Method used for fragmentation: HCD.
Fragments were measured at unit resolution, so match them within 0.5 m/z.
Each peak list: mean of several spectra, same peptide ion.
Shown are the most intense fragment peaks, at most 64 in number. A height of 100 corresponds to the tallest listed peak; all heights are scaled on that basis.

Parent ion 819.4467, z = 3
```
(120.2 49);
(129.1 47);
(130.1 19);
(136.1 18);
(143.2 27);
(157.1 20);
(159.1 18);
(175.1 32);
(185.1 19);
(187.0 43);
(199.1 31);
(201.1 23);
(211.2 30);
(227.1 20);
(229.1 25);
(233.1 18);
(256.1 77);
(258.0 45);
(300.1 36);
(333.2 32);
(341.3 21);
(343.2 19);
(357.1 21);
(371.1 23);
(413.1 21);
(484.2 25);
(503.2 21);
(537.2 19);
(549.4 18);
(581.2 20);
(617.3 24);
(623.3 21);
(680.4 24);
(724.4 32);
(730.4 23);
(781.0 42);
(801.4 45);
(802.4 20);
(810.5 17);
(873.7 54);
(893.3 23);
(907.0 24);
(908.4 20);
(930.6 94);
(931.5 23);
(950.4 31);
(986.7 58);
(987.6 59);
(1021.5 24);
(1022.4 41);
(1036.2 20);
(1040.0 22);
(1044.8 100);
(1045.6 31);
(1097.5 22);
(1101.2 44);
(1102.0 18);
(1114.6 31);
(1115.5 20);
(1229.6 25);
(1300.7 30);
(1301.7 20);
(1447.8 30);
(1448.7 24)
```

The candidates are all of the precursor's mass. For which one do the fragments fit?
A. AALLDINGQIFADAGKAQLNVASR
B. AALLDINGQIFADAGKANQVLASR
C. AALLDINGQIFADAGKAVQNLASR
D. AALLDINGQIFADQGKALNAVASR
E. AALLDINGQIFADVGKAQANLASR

D, sequence AALLDINGQIFADQGKALNAVASR.

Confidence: 0.99
Fragment ions:
Imm-F: 120.2
b2: 143.2
y1-18: 157.1
y1: 175.1
b4^2+: 185.1
b3: 256.1
y3: 333.2
b5: 484.2
y5: 503.2
y6: 617.3
y14^2+: 724.4
y7: 730.4
y15^2+: 781.0
y8: 801.4
y8 isotope: 802.4
y17^2+: 873.7
y18^2+: 930.6
y10 or y19^2+: 986.7
y20^2+: 1044.8
y21^2+: 1101.2
y11: 1114.6
y11 isotope: 1115.5
y12: 1229.6
y13: 1300.7
y13 isotope: 1301.7
y14: 1447.8
y14 isotope: 1448.7